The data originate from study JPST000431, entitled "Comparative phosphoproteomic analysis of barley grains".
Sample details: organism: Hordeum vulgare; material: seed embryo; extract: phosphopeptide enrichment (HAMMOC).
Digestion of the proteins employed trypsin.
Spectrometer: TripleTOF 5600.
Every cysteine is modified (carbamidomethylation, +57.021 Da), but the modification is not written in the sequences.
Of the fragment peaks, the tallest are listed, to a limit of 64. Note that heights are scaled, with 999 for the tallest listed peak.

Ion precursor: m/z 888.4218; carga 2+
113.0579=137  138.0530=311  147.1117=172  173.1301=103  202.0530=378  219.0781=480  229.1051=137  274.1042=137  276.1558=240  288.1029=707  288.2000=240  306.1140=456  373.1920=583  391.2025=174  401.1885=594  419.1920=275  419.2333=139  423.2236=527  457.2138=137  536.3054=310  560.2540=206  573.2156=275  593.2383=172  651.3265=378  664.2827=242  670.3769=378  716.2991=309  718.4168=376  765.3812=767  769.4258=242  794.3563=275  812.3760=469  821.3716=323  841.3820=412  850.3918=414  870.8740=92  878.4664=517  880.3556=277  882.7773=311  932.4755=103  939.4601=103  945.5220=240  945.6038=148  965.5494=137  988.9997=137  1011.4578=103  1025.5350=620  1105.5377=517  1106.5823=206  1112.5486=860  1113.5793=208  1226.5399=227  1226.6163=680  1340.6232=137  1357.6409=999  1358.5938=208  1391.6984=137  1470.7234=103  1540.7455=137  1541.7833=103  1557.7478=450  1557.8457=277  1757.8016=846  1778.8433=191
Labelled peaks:
y1 147.1117
b2 219.0781
y2 276.1558
b3-H2O 288.1029
b3 306.1140
a4 391.2025
b4-H2O 401.1885
b4 419.1920
y3 423.2236
y4 536.3054
y5 651.3265
b6 664.2827
y6 765.3812
y7 878.4664
b8-H2O 880.3556
b9 1011.4578
y8 1025.5350
y9 1112.5486
y10 1226.6163
y11-NH3 1340.6232
y11 1357.6409
y12 1470.7234
y13-NH3 1540.7455
y13 1557.7478
Peptide call: AM[Oxidation]SIMNSFINDIFEK, probability 99%
PTMs: oxidation on M2
Monoisotopic mass: 1774.8270 Da
Matched intensity: 50%
Bonds covered: 13 of 14
Order taken from the database: A1-M2